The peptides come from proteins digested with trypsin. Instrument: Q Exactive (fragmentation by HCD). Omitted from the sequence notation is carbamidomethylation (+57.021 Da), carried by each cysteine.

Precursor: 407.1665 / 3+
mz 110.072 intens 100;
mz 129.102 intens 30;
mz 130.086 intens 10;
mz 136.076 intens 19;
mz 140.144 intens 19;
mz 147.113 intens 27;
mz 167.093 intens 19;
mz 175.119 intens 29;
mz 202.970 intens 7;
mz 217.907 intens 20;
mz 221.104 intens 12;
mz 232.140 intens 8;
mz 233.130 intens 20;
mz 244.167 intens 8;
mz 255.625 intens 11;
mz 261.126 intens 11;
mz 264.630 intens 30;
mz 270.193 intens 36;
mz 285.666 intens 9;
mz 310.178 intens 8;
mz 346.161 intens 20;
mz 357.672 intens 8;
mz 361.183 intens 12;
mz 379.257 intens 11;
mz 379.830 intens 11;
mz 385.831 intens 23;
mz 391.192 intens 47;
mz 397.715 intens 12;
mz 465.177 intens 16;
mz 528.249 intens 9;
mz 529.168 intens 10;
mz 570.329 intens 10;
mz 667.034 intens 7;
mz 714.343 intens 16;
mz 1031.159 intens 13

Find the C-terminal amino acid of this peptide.
That is arginine (R).

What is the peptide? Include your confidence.
HM(ox)EDYHTDR
Probability: 0.95
Competing matches: -

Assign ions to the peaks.
immonium H at 110.072; y3 at 391.192; y4++ at 264.630; y1 at 175.119; p-CH4SO+++ at 385.831; y5++ at 346.161; immonium Y at 136.076; b2-CH4SO at 221.104; y4-H2O++ at 255.625; b4 at 529.168; y4 at 528.249

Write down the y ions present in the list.
y1, y3, y4 and y5.

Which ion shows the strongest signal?
m/z 110.072 corresponds to immonium H, i.e. the immonium ion of histidine.

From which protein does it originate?
Rho guanine nucleotide exchange factor 7 (ARHGEF7, Q14155), residues 423 to 431.